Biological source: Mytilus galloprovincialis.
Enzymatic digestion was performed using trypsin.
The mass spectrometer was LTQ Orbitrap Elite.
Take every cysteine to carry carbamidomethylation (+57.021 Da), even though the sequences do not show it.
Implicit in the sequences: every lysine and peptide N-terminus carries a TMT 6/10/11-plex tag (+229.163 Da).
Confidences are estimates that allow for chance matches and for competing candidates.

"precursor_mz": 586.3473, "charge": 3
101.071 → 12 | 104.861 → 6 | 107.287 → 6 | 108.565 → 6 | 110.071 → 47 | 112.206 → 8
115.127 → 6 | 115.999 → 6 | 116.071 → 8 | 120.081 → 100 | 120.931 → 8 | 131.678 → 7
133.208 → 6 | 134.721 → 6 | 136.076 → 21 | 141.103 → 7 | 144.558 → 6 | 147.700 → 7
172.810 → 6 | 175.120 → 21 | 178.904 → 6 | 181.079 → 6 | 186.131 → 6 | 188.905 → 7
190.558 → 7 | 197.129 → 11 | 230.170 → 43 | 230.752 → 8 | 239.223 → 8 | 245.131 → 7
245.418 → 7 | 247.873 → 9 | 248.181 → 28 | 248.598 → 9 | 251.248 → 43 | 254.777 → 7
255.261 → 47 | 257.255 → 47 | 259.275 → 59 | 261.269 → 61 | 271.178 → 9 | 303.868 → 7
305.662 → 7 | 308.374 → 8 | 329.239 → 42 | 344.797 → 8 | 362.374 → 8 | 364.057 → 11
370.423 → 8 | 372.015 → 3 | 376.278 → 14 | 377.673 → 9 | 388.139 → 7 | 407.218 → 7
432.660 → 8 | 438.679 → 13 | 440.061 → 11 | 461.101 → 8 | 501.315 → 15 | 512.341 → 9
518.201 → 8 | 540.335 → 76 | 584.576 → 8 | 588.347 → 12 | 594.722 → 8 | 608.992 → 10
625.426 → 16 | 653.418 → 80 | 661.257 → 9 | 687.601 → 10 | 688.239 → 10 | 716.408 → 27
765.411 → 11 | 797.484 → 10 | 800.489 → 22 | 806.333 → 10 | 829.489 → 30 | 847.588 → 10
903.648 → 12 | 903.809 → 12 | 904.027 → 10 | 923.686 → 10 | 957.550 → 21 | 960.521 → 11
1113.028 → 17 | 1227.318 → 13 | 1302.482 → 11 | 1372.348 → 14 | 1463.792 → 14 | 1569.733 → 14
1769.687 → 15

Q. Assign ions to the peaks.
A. 175.12 [y1], 501.32 [y5], 588.35 [y6], 716.41 [y7], 829.49 [y8], 957.55 [y9], 329.24 [b1], 540.34 [b3], 653.42 [b4], 800.49 [b5], 271.18 [y2-NH3], 512.34 [a3], 625.43 [a4], 101.07 [imm(Q)], 120.08 [imm(F)], 230.17 [tag ion]

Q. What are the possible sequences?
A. VPNLFQIQSGGVLR (99%)

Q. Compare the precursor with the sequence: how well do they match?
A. Error in ppm: +0.1 (calculated m/z 586.3472).